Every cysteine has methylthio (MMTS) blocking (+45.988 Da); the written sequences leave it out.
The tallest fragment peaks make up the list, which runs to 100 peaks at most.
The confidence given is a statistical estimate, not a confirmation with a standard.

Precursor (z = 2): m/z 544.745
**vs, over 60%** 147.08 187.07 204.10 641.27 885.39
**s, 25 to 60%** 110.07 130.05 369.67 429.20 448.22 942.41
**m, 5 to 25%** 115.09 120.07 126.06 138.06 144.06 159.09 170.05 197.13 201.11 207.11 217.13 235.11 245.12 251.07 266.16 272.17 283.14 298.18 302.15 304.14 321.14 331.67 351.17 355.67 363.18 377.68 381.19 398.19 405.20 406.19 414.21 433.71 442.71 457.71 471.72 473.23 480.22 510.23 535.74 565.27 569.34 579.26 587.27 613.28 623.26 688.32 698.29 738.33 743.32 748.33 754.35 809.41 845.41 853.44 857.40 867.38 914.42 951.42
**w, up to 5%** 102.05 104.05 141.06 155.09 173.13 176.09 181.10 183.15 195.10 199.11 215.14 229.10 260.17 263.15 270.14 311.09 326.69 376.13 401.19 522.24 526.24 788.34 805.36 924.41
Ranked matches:
- HKDEMPFGQ, 0.99
PTMs: none
Backbone bonds with an ion: 8 of 8
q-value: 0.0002
Protein: GST N-terminal domain-containing protein (HPBE_LOCUS19798, A0A183GCB3)
Protein positions: 47-55
Species: Heligmosomoides polygyrus
Precursor neutral mass: 1087.475 Da
Termini: one end was not made by the enzyme
Peaks accounted for:
mz,ion
147.08,y1
204.10,y2
351.17,y3
448.22,y4
579.26,y5
951.42,y8
266.16,b2
381.19,b3
510.23,b4
641.27,b5
321.14,b5 2+
738.33,b6
369.67,b6 2+
885.39,b7
942.41,b8
130.05,y1-NH3
187.07,y2-NH3
363.18,b3-H2O
623.26,b5-H2O
867.38,b7-H2O
924.41,b8-H2O
613.28,a5
857.40,a7
914.42,a8
535.74,precursor-H2O 2+
104.05,imm(M)
110.07,imm(H)

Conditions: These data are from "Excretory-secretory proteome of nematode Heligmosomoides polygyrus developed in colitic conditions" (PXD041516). Source species: Heligmosomoides polygyrus bakeri. The sample: material: excretory-secretory products; time: L4 stage (6 days post infection). The digesting enzyme was trypsin. Mass spectrometer used: LTQ Orbitrap Elite.